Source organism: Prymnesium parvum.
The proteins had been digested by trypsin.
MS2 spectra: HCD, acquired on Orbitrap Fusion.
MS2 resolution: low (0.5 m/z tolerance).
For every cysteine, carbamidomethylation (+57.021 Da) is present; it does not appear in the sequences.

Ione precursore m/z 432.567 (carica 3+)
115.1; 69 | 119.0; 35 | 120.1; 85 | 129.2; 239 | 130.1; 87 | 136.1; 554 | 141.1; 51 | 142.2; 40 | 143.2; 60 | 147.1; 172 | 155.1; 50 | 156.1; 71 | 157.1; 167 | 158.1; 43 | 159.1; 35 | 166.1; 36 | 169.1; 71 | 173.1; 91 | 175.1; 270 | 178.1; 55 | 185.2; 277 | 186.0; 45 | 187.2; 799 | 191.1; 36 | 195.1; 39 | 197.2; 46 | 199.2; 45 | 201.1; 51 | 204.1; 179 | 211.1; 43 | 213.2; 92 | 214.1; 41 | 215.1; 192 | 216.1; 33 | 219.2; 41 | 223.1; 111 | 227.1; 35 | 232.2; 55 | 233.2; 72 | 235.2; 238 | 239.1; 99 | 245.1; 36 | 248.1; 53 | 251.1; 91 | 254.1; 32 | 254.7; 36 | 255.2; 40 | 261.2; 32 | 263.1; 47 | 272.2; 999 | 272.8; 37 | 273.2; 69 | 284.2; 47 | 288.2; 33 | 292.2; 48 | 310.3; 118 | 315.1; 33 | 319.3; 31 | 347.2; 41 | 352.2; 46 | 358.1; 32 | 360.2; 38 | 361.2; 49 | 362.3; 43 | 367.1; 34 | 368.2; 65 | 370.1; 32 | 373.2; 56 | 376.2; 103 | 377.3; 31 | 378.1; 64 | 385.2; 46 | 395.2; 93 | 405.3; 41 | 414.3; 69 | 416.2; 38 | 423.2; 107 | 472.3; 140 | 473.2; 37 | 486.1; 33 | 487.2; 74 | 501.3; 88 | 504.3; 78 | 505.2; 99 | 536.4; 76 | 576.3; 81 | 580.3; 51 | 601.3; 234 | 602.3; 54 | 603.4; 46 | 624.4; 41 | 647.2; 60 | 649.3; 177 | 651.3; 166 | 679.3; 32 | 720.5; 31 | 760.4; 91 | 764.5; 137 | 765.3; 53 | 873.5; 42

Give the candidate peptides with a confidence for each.
- LATHILAAEGDGK - confident, 99%

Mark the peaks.
147.1 -> y1 | 204.1 -> y2 | 376.2 -> y4 | 505.2 -> y5 | 576.3 -> y6 | 760.4 -> y8 | 873.5 -> y9 | 185.2 -> b2 | 423.2 -> b4 | 536.4 -> b5 | 649.3 -> b6 | 129.2 -> y1-H2O | 187.2 -> y2-NH3 | 358.1 -> y4-H2O | 487.2 -> y5-H2O | 405.3 -> b4-H2O | 157.1 -> a2 | 395.2 -> a4 or y12 3+ | 377.3 -> y4 isotope